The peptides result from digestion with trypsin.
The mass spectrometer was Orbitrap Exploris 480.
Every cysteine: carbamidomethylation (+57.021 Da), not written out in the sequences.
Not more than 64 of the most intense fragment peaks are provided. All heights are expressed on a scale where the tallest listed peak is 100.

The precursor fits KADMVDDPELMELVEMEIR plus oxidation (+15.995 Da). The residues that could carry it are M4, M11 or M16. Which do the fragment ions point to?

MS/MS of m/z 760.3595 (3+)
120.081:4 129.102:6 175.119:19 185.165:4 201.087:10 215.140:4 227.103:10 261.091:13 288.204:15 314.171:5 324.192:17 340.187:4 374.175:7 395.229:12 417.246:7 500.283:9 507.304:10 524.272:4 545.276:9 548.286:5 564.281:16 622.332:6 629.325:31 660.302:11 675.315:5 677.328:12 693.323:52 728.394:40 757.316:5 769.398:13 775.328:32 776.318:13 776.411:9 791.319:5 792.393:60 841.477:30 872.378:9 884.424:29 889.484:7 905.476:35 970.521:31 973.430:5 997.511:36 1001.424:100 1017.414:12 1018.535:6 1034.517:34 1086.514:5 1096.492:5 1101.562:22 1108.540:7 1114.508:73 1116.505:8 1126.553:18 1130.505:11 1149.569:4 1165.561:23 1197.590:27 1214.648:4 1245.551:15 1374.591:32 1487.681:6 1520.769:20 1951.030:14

Ion(s) y5 at 693.323, y6 at 792.393 and y7 at 905.476: match for M16, no match for M11. M16 fits y6 at 792.393, b9 at 1001.424 and b10 at 1114.508; the alternative, M4, fails to. Assigned site M16: KADMVDDPELMELVEM[Oxidation]EIR.

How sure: very high, 99%
Assigned peaks: [(175.12, "y1"), (227.10, "internal PE"), (261.09, "internal ME"), (288.20, "y2"), (340.19, "internal PEL"), (374.18, "internal ELM"), (417.25, "y3"), (500.28, "y4-CH4SO"), (545.28, "b5"), (564.28, "y4"), (629.33, "y5-CH4SO"), (660.30, "b6"), (675.32, "y5-H2O"), (693.32, "y5"), (728.39, "y6-CH4SO"), (757.32, "b7-H2O"), (775.33, "b7"), (792.39, "y6"), (841.48, "y7-CH4SO"), (872.38, "b8"), (905.48, "y7"), (970.52, "y8-CH4SO"), (973.43, "a9"), (1001.42, "b9"), (1034.52, "y8"), (1086.51, "a10"), (1096.49, "b10-H2O"), (1101.56, "y9-CH4SO"), (1114.51, "b10"), (1165.56, "y9"), (1214.65, "y10-CH4SO"), (1245.55, "b11"), (1374.59, "b12"), (1487.68, "b13")]